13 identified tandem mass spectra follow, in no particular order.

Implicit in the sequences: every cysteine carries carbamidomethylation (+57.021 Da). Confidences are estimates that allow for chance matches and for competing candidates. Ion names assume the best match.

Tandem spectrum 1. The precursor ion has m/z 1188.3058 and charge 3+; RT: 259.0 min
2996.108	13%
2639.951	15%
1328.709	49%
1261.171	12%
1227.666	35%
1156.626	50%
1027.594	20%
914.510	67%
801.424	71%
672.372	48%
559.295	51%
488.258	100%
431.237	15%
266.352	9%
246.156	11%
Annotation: 246.156 = y2, 431.237 = y4, 488.258 = y5, 559.295 = y6, 672.372 = y7, 801.424 = y8, 1027.594 = y10, 1156.626 = y11, 1227.666 = y12, 1328.709 = y13, 914.510 = b8
Ranked matches:
1) [Carbamyl]-PKYRIGVGAPVYMAAVLEYLTAEILELAGNAAR (very likely)
Protein's organism: Homo sapiens

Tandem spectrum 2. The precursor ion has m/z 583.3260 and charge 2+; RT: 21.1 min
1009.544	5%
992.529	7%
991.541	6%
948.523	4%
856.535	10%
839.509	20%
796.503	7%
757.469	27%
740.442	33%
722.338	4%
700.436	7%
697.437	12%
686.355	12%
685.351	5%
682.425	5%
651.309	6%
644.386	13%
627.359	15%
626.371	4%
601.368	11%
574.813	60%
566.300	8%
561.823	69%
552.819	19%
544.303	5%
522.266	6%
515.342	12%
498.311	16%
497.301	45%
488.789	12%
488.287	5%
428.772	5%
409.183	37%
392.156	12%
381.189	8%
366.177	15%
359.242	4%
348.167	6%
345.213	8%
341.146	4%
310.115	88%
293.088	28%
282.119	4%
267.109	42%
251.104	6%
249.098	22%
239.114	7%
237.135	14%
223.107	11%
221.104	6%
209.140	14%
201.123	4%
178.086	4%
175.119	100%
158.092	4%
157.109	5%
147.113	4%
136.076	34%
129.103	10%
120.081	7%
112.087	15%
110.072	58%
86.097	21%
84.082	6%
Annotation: 175.119 = y1, 515.342 = y4, 644.386 = y5, 757.469 = y6, 856.535 = y7, 428.772 = y7^2, 497.301 = y8^2, 310.115 = b2, 409.183 = b3, 522.266 = b4, 651.309 = b5, 991.541 = b8, 157.109 = y1-H2O, 158.092 = y1-NH3, 498.311 = y4-NH3, 626.371 = y5-H2O, 627.359 = y5-NH3, 740.442 = y6-NH3, 839.509 = y7-NH3, 488.789 = y8-NH3^2, 282.119 = a2, 381.189 = a3, 574.813 = precursor-NH3^2, 209.140 = internal-HV-CO, 237.135 = internal-HV, 86.097 = imm(L/I), 110.072 = imm(H), 112.087 = imm(R-NH3)
Ranked matches:
1) [Carbamyl]-EHVIEALRR (near certain)

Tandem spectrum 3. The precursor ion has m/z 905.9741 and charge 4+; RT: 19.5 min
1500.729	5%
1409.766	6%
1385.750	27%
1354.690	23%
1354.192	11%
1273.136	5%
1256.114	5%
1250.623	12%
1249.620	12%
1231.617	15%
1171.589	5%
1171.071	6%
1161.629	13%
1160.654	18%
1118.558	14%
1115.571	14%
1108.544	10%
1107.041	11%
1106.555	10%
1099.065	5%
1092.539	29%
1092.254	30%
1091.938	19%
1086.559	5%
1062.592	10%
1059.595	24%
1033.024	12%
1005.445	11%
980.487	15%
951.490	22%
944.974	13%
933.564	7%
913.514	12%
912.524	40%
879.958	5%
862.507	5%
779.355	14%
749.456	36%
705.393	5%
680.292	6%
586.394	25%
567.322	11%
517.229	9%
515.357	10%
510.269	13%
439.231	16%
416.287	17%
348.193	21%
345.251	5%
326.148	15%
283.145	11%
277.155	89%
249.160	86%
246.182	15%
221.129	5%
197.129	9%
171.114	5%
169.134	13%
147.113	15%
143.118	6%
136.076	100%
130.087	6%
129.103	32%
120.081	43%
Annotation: 147.113 = y1, 246.182 = y2, 345.251 = y3, 416.287 = y4, 515.357 = y5, 586.394 = y6, 749.456 = y7, 912.524 = y8, 1059.595 = y9, 1160.654 = y10, 1385.750 = y12, 951.490 = y17^2, 1033.024 = y18^2, 1106.555 = y19^2, 1171.071 = y20^2, 1256.114 = y22^2, 1354.192 = y24^2, 1115.571 = y30^3, 277.155 = b2, 348.193 = b3, 1409.766 = b13, 705.393 = b13^2, 1118.558 = b20^2, 129.103 = y1-H2O, 130.087 = y1-NH3, 879.958 = b16-H2O^2, 1273.136 = b23-NH3^2, 249.160 = a2, 143.118 = internal-VA-CO, 169.134 = internal-PV-CO, 171.114 = internal-VA, 197.129 = internal-PV, 326.148 = internal-PNN, 439.231 = internal-PNNL, 120.081 = imm(F), 136.076 = imm(Y), 1354.690 = y24^2 13C
Ranked matches:
1) YLAPNNLKPVVAEFYGSKEDPQTFYYAVAVVK (near certain)
Protein's organism: Homo sapiens

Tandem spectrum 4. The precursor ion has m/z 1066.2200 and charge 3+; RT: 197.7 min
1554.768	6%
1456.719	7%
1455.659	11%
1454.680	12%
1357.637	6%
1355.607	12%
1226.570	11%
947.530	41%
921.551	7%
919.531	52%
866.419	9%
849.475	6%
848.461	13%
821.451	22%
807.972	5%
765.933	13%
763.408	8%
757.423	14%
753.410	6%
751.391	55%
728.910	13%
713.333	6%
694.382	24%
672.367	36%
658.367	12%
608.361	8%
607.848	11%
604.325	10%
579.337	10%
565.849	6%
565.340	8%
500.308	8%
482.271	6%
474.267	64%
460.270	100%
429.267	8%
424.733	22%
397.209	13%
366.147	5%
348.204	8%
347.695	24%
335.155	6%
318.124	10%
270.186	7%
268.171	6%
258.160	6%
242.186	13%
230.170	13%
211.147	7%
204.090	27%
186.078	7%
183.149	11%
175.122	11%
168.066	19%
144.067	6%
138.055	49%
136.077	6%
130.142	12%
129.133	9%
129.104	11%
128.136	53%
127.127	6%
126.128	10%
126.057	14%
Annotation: 175.122 = y1, 335.155 = y2, 604.325 = y5, 866.419 = y7, 1226.570 = y10, 1355.607 = y11, 1454.680 = y12, 751.391 = b7, 318.124 = y2-NH3
Ranked matches:
1) [Acetyl]-RAQAQPGVPLRELGQVVECSLDFGLVCR (very likely)
Protein's organism: Homo sapiens

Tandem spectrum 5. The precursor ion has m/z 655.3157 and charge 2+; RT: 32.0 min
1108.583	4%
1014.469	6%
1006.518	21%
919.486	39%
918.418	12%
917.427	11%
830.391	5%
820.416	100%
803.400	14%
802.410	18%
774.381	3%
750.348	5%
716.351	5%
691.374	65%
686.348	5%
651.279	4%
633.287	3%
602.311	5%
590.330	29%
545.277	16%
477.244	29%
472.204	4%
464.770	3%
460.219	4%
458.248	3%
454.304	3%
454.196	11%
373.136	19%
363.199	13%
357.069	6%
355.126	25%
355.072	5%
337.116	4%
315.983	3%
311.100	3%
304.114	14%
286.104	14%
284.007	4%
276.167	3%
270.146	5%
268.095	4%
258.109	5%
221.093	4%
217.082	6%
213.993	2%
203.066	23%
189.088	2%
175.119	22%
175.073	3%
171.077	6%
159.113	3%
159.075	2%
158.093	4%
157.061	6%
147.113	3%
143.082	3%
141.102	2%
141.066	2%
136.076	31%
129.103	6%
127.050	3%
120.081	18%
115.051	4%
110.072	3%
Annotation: 175.119 = y1, 276.167 = y2, 363.199 = y3, 477.244 = y4, 590.330 = y5, 691.374 = y6, 820.416 = y7, 919.486 = y8, 1006.518 = y9, 203.066 = b2, 304.114 = b3, 158.093 = y1-NH3, 460.219 = y4-NH3, 802.410 = y7-H2O, 545.277 = y10-H2O^2, 286.104 = b3-H2O, 373.136 = b4-H2O, 472.204 = b5-H2O, 175.073 = a2, 171.077 = internal-TS-H2O, 189.088 = internal-TS, 217.082 = internal-DT
Ranked matches:
1) SDTSVETLNSTR (near certain)
Protein's organism: Homo sapiens

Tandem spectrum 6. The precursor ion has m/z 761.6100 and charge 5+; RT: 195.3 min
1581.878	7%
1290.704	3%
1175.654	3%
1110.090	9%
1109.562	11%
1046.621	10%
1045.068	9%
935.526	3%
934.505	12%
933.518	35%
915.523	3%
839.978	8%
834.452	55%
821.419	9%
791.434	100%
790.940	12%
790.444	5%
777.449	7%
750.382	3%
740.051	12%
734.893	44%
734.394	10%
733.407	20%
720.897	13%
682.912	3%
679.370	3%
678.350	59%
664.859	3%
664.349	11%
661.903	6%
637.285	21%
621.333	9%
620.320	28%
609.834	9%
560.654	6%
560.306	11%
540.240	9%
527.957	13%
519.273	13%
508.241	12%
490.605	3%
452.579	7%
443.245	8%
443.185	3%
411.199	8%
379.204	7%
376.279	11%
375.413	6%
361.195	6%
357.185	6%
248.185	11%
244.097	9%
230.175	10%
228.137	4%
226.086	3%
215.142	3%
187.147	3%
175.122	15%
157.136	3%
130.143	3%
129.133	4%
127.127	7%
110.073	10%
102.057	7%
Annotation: 175.122 = y1, 519.273 = y4, 620.320 = y5, 733.407 = y6, 834.452 = y7, 933.518 = y8, 1046.621 = y9, 1175.654 = y10, 678.350 = b12^2, 734.893 = b13^2, 1581.878 = b14, 791.434 = b14^2, 527.957 = b14^3, 560.306 = b15^3, 1045.068 = b19^2, 1109.562 = b20^2, 740.051 = b20^3, 915.523 = y8-H2O, 357.185 = b4-NH3, 187.147 = internal-TL-CO, 215.142 = internal-TL, 228.137 = internal-LN, 379.204 = internal-PPPS, 508.241 = internal-PPPSE, 637.285 = internal-PPPSEE, 102.057 = imm(E), 110.073 = imm(H)
Ranked matches:
1) TKSGN[Deamidated]TFRPEVHLLPPPSEELALNELVTLTCLAR (very likely)

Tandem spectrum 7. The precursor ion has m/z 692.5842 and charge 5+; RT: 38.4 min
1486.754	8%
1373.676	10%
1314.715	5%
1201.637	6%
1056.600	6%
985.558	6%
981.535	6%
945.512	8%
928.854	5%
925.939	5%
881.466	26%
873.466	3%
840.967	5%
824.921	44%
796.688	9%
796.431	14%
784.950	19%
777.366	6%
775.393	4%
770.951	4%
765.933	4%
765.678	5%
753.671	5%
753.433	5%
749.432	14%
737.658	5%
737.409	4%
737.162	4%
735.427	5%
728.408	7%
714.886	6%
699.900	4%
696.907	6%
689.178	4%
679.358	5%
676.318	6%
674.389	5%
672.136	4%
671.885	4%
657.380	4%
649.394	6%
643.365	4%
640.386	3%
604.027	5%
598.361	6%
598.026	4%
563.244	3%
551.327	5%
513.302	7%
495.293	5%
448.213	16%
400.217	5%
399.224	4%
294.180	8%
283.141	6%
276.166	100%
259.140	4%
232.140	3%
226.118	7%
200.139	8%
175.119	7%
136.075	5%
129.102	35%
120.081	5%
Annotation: 175.119 = y1, 276.166 = y2, 448.213 = y4, 563.244 = y5, 676.318 = y6, 775.393 = y7, 679.358 = y12^2, 714.886 = y13^2, 824.921 = y15^2, 881.466 = y16^2, 945.512 = y17^2, 753.433 = y21^3, 1314.715 = b12, 259.140 = y2-NH3, 840.967 = b16-NH3^2, 689.178 = precursor-NH3^5, 200.139 = internal-KA, 136.075 = imm(Y)
Ranked matches:
1) [Carbamyl]-GDKIATRKACGLALAKLGYANNRVVVLDGDTR (very likely)
Protein's organism: Homo sapiens

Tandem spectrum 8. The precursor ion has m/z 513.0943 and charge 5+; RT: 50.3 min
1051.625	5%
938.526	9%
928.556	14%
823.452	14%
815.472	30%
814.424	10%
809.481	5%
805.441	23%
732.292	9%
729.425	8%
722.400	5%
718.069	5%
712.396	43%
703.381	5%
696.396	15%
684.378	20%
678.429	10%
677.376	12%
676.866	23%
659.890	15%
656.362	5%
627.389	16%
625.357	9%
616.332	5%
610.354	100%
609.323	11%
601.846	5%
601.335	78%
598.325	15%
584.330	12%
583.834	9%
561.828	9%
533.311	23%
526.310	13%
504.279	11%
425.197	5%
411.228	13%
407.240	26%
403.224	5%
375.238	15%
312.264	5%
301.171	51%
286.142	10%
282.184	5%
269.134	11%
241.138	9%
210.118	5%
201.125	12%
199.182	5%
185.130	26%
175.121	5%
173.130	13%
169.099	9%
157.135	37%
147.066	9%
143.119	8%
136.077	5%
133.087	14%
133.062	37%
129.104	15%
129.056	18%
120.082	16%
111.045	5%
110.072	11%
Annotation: 625.357 = y5, 696.396 = y6, 809.481 = y7, 938.526 = y8, 526.310 = y9^2, 561.828 = y10^2, 610.354 = y11^2, 407.240 = y11^3, 659.890 = y12^2, 129.104 = y1-H2O, 601.846 = y11-NH3^2, 815.472 = y15-NH3^2, 282.184 = internal-PAL, 411.228 = internal-PALE, 110.072 = imm(H)
Ranked matches:
1) [Acetyl]-SEKKISSIQSIVPALEIANAHRK (very likely)
Protein's organism: Homo sapiens

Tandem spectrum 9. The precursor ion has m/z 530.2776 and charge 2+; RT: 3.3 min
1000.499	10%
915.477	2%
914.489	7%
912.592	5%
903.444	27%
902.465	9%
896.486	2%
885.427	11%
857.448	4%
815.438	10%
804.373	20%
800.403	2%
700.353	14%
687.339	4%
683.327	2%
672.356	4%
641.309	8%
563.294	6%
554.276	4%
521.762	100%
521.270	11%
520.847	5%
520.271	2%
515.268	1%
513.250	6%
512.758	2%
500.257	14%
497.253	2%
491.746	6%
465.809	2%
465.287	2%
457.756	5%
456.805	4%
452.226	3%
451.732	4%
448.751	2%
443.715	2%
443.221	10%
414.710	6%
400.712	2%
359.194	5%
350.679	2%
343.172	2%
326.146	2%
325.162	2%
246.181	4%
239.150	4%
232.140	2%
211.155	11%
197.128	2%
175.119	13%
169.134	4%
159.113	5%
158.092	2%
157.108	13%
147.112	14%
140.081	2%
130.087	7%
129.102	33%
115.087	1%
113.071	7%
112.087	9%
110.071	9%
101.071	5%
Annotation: 175.119 = y1, 232.140 = y2, 497.253 = y4, 554.276 = y5, 641.309 = y6, 804.373 = y7, 903.444 = y8, 452.226 = y8^2, 563.294 = b5, 700.353 = b6, 350.679 = b6^2, 414.710 = b7^2, 885.427 = b8, 443.221 = b8^2, 157.108 = y1-H2O, 158.092 = y1-NH3, 343.172 = y3-NH3, 443.715 = y8-NH3^2, 239.150 = b2-NH3, 683.327 = b6-NH3, 672.356 = a6, 521.270 = precursor-H2O^2, 521.762 = precursor-NH3^2, 101.071 = imm(Q), 110.071 = imm(H), 112.087 = imm(R-NH3)
Ranked matches:
1) RVYSGHQGR (near certain)
Protein's organism: Homo sapiens

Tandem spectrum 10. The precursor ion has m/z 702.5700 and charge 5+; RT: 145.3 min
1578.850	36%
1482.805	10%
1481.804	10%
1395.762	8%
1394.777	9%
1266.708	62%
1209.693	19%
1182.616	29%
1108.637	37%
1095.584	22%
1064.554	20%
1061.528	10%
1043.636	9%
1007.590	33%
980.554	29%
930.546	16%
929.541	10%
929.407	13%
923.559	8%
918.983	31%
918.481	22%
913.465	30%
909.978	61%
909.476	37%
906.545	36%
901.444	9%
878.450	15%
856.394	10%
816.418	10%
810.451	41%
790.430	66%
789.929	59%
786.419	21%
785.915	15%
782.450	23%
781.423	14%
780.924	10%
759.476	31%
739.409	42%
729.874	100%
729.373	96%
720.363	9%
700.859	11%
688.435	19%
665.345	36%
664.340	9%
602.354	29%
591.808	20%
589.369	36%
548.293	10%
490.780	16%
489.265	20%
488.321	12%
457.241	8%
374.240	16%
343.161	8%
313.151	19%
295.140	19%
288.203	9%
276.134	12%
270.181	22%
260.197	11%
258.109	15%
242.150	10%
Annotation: 288.203 = y2, 488.321 = y4, 589.369 = y5, 688.435 = y6, 759.476 = y7, 906.545 = y8, 1007.590 = y9, 1108.637 = y10, 1209.693 = y11, 1266.708 = y12, 1394.777 = y13, 1481.804 = y14, 1578.850 = y15, 789.929 = y15^2, 918.481 = y17^2, 780.924 = y15-H2O^2, 781.423 = y15-NH3^2, 909.476 = y17-H2O^2, 295.140 = internal-PSQ-H2O, 313.151 = internal-PSQ, 790.430 = y15^2 13C, 909.978 = y17-H2O^2 13C, 918.983 = y17^2 13C, 1482.805 = y14 13C
Ranked matches:
1) [Carbamyl]-ELPREKYLTWASRQEPSQGTTTFAVTSILR (very likely)
Protein's organism: Homo sapiens

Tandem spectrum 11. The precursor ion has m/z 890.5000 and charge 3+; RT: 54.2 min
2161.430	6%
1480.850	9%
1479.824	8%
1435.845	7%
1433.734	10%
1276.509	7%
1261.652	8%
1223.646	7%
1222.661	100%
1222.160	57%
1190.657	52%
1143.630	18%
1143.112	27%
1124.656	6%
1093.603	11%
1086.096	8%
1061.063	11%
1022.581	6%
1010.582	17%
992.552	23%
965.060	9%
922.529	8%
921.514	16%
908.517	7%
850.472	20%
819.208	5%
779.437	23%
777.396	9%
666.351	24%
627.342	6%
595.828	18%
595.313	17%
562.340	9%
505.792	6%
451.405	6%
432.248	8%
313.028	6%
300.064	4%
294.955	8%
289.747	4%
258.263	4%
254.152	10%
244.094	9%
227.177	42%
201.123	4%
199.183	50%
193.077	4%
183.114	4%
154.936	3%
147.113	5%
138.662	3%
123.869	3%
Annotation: 147.113 = y1, 432.248 = y4, 595.313 = y5, 666.351 = y6, 779.437 = y7, 850.472 = y8, 921.514 = y9, 992.552 = y10, 1093.603 = y11, 1190.657 = y12, 595.828 = y12^2, 1433.734 = y14, 908.517 = y17^2, 965.060 = y18^2, 562.340 = b10^2
Ranked matches:
1) [Acetyl]-TITGLNVLRIINEPTAAAIAYGLDK (very likely)
Protein's organism: Homo sapiens

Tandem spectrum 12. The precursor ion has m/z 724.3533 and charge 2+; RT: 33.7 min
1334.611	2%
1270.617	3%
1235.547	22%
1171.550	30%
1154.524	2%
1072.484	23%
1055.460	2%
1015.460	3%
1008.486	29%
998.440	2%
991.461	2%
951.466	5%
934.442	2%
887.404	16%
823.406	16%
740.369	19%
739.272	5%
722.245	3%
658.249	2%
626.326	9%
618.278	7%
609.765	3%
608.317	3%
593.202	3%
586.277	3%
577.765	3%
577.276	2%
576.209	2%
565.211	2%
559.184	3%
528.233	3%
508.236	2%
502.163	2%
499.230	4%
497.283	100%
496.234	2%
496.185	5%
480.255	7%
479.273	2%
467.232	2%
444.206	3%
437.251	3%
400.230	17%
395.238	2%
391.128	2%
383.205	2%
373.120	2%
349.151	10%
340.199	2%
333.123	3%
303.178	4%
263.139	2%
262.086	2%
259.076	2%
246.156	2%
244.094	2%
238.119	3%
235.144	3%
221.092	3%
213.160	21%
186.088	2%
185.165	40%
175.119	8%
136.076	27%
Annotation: 175.119 = y1, 246.156 = y2, 303.178 = y3, 400.230 = y4, 497.283 = y5, 626.326 = y6, 740.369 = y7, 887.404 = y8, 444.206 = y8^2, 1015.460 = y9, 508.236 = y9^2, 1072.484 = y10, 1235.547 = y11, 618.278 = y11^2, 1334.611 = y12, 213.160 = b2, 383.205 = y4-NH3, 480.255 = y5-NH3, 608.317 = y6-H2O, 823.406 = y8-CH4SO, 951.466 = y9-CH4SO, 998.440 = y9-NH3, 499.230 = y9-H2O^2, 1008.486 = y10-CH4SO, 1055.460 = y10-NH3, 528.233 = y10-NH3^2, 1171.550 = y11-CH4SO, 586.277 = y11-CH4SO^2, 609.765 = y11-NH3^2, 1270.617 = y12-CH4SO, 185.165 = a2, 186.088 = internal-GQ, 221.092 = internal-YG, 235.144 = internal-VY-CO, 244.094 = internal-NE, 262.086 = internal-M[Oxidation]N, 263.139 = internal-VY, 333.123 = internal-GQM[Oxidation], 349.151 = internal-YGQ, 373.120 = internal-M[Oxidation]NE-H2O, 391.128 = internal-M[Oxidation]NE, 496.185 = internal-YGQM[Oxidation], 136.076 = imm(Y)
Ranked matches:
1) LVYGQM[Oxidation]NEPPGAR (near certain)
Protein's organism: Homo sapiens

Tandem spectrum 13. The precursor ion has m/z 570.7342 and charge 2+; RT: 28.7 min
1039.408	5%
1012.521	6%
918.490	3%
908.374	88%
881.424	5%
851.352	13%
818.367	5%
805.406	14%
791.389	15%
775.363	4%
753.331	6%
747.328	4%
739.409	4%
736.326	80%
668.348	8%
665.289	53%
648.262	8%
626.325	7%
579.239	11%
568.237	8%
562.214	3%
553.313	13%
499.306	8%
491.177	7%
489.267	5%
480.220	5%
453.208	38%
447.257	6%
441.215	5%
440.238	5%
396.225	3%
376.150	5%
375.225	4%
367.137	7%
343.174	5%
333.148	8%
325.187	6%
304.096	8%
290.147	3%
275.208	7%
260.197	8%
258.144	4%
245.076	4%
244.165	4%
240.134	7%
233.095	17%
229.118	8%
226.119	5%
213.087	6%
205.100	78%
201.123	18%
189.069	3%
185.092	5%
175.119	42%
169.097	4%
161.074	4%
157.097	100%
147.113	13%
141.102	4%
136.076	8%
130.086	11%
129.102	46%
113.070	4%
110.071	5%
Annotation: 175.119 = y1, 290.147 = y2, 453.208 = y3, 568.237 = y4, 665.289 = y5, 333.148 = y5^2, 736.326 = y6, 851.352 = y7, 908.374 = y8, 1039.408 = y9, 233.095 = b2, 648.262 = y5-NH3, 205.100 = a2, 141.102 = internal-AP-CO, 161.074 = internal-MG-CO, 169.097 = internal-AP, 185.092 = internal-PD-CO, 189.069 = internal-MG, 213.087 = internal-PD, 304.096 = internal-MGD, 376.150 = internal-PDY, 491.177 = internal-PDYD, 136.076 = imm(Y)
Ranked matches:
1) TMGDAPDYDR (near certain)

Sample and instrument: The biological material was derived from Homo sapiens. The fragmentation method was HCD.